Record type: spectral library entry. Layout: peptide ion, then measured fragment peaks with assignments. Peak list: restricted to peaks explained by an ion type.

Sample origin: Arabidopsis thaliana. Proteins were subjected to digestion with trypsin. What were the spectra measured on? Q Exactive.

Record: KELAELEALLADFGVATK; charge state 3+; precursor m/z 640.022
```
MZ = 147.113 h = 6 ion = y1
MZ = 157.134 h = 10 ion = internal LA-CO
MZ = 185.129 h = 9 ion = internal LA
MZ = 201.123 h = 13 ion = y4-NH3(2+)
MZ = 229.143 h = 24 ion = y5-H2O(2+)
MZ = 243.133 h = 6 ion = internal EL
MZ = 248.160 h = 9 ion = y2
MZ = 300.155 h = 7 ion = internal LAD
MZ = 314.170 h = 6 ion = internal ELA
MZ = 319.197 h = 22 ion = y3
MZ = 407.222 h = 13 ion = b7(2+)
MZ = 418.264 h = 6 ion = y4
MZ = 442.738 h = 10 ion = b8(2+)
MZ = 475.286 h = 17 ion = y5
MZ = 571.307 h = 17 ion = b5
MZ = 622.355 h = 35 ion = y6
MZ = 684.393 h = 19 ion = b6
MZ = 737.381 h = 57 ion = y7
MZ = 808.418 h = 100 ion = y8
MZ = 813.436 h = 42 ion = b7
MZ = 884.470 h = 90 ion = b8
MZ = 921.502 h = 52 ion = y9
MZ = 997.554 h = 78 ion = b9
MZ = 1034.585 h = 9 ion = y10
```
How sure: very strong, 99%

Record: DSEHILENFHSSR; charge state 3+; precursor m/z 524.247
```
MZ = 223.155 h = 24 ion = internal HI-CO
MZ = 243.623 h = 24 ion = y4(2+)
MZ = 251.149 h = 14 ion = internal HI
MZ = 317.157 h = 15 ion = y5(2+)
MZ = 349.182 h = 84 ion = y3
MZ = 413.876 h = 60 ion = y10(3+)
MZ = 429.696 h = 17 ion = y7-H2O(2+)
MZ = 438.702 h = 20 ion = y7(2+)
MZ = 469.164 h = 54 ion = b4
MZ = 485.904 h = 26 ion = y12(3+)
MZ = 486.240 h = 100 ion = y4
MZ = 495.244 h = 57 ion = y8(2+)
MZ = 518.242 h = 33 ion = p-H2O(3+)
MZ = 518.575 h = 49 ion = p-NH3(3+)
MZ = 551.783 h = 29 ion = y9(2+)
MZ = 554.256 h = 14 ion = a5
MZ = 582.254 h = 37 ion = b5
MZ = 620.312 h = 20 ion = y10(2+)
MZ = 633.311 h = 26 ion = y5
MZ = 695.335 h = 21 ion = b6
MZ = 747.355 h = 27 ion = y6
MZ = 824.373 h = 13 ion = b7
MZ = 876.398 h = 31 ion = y7
MZ = 938.419 h = 37 ion = b8
MZ = 989.480 h = 30 ion = y8
MZ = 1085.480 h = 14 ion = b9
```
How sure: very strong, 99%

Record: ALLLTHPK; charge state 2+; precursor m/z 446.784
```
MZ = 147.112 h = 8 ion = y1
MZ = 157.133 h = 62 ion = a2
MZ = 185.126 h = 29 ion = b2
MZ = 239.113 h = 9 ion = internal TH
MZ = 244.165 h = 28 ion = y2
MZ = 298.212 h = 7 ion = b3
MZ = 334.184 h = 5 ion = internal LTH-H2O
MZ = 352.196 h = 16 ion = internal LTH
MZ = 354.724 h = 10 ion = y6(2+)
MZ = 381.223 h = 7 ion = y3
MZ = 465.281 h = 19 ion = internal LLTH
MZ = 482.274 h = 32 ion = y4
MZ = 595.356 h = 56 ion = y5
MZ = 708.441 h = 100 ion = y6
```
How sure: very strong, 99%

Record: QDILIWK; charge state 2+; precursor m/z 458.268
```
MZ = 147.112 h = 30 ion = y1
MZ = 159.091 h = 37 ion = imm W
MZ = 199.180 h = 13 ion = internal IL-CO
MZ = 226.081 h = 20 ion = b2-H2O
MZ = 227.063 h = 6 ion = b2-NH3
MZ = 227.175 h = 8 ion = internal IL
MZ = 244.092 h = 13 ion = b2
MZ = 272.176 h = 10 ion = internal IW-CO
MZ = 300.171 h = 13 ion = internal IW
MZ = 315.180 h = 5 ion = y2-H2O
MZ = 316.164 h = 21 ion = y2-NH3
MZ = 333.191 h = 100 ion = y2
MZ = 339.164 h = 18 ion = b3-H2O
MZ = 340.146 h = 6 ion = b3-NH3
MZ = 342.200 h = 7 ion = internal DIL
MZ = 357.176 h = 9 ion = b3
MZ = 446.275 h = 49 ion = y3
MZ = 449.261 h = 82 ion = p-H2O(2+)
MZ = 452.248 h = 45 ion = b4-H2O
MZ = 453.233 h = 10 ion = b4-NH3
MZ = 559.357 h = 72 ion = y4
MZ = 565.331 h = 28 ion = b5-H2O
MZ = 672.440 h = 37 ion = y5
MZ = 787.468 h = 10 ion = y6
```
How sure: very strong, 99%